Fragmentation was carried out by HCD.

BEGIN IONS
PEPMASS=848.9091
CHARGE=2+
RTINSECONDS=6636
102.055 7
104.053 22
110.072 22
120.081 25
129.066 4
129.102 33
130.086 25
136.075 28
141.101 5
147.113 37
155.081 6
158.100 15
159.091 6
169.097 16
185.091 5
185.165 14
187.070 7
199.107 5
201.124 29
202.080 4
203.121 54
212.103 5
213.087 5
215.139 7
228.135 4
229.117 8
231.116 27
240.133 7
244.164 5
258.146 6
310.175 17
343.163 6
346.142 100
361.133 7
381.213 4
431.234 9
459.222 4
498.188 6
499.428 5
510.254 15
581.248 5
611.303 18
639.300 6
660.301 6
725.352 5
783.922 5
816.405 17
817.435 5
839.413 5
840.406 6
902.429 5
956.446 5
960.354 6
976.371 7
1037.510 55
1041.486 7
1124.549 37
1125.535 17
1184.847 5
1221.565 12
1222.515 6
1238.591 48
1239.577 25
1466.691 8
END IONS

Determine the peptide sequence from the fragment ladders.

Neutral mass 1695.804 Da (precursor m/z 848.9091, 2+).

y fragments, read from the C-terminus, starting with one water and one proton (19.018):
y1 147.113: +128.095 = K
y2 310.175: +163.062 = Y
y3 381.213: +71.038 = A
y4 510.254: +129.041 = E
y5 611.303: +101.049 = T
y ion 1037.510: +426.207 = an unassigned stretch
y ion 1124.549: +87.039 = S
y ion 1238.591: +114.042 = N
y ion 1466.691: +228.100 = a gap that fits D + L/I, or E + V, or M + P, or N + N (order open)
Beyond the last y ion, up to the whole peptide (MH+): 230.12 = a gap that fits M + V (order open)

The b ladder begins at 1.007 (a proton) and is read from the N-terminus:
b2 231.116: +230.109 = a gap that fits E + T, or M + V (order open)
b3 346.142: +115.026 = D
b4 459.222: +113.080 = L/I
b6 660.301: +201.079 = a gap that fits N + S (order open)

Putting the steps together: <gap 230.109>DLNS<gap 426.207>TEAYK. This is not a full sequence. L = Leu or Ile.

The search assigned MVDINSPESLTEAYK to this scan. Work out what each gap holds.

- MV: calculated 230.109, observed 230.109
- PESL: calculated 426.211, observed 426.207
Peptide mass: 1695.803 Da (calculated).

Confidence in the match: 0.99
Marked peaks: 102.055 is imm. E; 104.053 is imm. M; 129.102 is y1-H2O; 130.086 is y1-NH3; 136.075 is imm. Y; 147.113 is y1; 185.091 is int. SP; 201.124 is int. SL; 202.080 is int. NS; 203.121 is a2; 215.139 is int. LT; 228.135 is int. IN; 229.117 is int. DI; 231.116 is b2; 310.175 is y2; 343.163 is int. DIN; 346.142 is b3; 381.213 is y3; 431.234 is a4; 459.222 is b4; 510.254 is y4; 611.303 is y5; 660.301 is b6; 1037.510 is y9; 1124.549 is y10; 1221.565 is y11-NH3; 1238.591 is y11; 1466.691 is y13